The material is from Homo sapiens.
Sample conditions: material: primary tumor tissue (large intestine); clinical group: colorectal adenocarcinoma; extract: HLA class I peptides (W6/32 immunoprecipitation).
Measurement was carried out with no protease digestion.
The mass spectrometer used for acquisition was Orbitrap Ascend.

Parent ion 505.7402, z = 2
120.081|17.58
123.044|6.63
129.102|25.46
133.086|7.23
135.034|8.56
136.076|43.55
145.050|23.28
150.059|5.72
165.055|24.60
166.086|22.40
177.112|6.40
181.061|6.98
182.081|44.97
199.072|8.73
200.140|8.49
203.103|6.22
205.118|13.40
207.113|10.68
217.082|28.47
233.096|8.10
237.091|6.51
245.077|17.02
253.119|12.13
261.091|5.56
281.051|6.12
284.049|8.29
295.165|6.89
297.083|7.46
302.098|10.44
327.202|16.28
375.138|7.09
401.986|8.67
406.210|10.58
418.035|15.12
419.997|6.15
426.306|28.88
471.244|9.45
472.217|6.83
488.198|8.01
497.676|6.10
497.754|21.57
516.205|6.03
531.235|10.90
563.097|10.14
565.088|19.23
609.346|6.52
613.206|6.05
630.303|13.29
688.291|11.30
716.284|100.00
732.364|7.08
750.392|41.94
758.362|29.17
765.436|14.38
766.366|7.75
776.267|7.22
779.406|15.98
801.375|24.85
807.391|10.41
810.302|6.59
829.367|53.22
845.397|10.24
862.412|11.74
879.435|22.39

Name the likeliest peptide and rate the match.
MENRVQSF
Match confidence: high
Other contenders: none close

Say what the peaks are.
y1 166.086
y2 253.119
y6 750.392
y7 879.435
b2 261.091
b4 531.235
b5 630.303
b6 758.362
b7 845.397
y7-NH3 862.412
a2 233.096
immonium F 120.081

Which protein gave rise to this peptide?
CST complex subunit STN1 (STN1, Q9H668), residues 217 to 224.

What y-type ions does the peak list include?
y1, y2, y6 and y7.

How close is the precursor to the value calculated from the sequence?
Using the theoretical m/z of 505.7398, one obtains an error of +0.7 ppm.